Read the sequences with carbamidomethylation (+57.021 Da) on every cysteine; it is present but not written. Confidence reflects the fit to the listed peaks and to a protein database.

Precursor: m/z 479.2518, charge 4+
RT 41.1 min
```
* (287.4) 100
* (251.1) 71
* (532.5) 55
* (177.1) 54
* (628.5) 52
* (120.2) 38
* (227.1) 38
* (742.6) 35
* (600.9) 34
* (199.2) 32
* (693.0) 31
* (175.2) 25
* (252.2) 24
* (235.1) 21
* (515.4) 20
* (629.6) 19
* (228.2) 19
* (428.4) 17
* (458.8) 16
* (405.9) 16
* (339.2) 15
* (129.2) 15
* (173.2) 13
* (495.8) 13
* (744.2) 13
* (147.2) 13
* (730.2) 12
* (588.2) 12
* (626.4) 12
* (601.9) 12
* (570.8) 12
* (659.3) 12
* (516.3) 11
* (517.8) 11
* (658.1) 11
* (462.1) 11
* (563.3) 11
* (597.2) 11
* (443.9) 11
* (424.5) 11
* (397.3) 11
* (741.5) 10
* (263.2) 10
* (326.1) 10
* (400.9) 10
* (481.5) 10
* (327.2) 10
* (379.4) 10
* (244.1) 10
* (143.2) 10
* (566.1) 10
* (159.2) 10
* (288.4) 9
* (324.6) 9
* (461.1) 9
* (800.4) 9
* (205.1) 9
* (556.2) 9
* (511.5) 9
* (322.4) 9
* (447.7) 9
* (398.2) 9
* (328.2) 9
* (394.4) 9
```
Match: GFPEVALHFVEDERIR [secure]
Chemical formula: C87H132N24O25 | Theoretical neutral mass: 1912.9795 Da | Precursor mass error: -0.8 ppm | Intensity explained: 33% | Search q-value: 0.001 | Order not fixed by the main ion series: G1-F2, P3-E4, A6-L7, F9-D12, E13-I15
Peaks accounted for: immonium F (120.2), y1 (175.2), a2 (177.1), b2 (205.1), y4^2+ (287.4), y8^2+ (532.5), y9^2+ (600.9), y11^2+ (693.0), y12^2+ (742.6), y6-NH3 (800.4)

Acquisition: The sample was prepared from Arabidopsis thaliana. Recorded for this sample: treatment: mock; material: seedlings; time: 2 h treatment; extract: anti-GFP immunoprecipitate, MAKR5 gel band 60-100 kDa. The peptides come from proteins digested with trypsin. Analysis was carried out on Orbitrap Fusion. The fragment scans are low resolution (about ±0.5 m/z).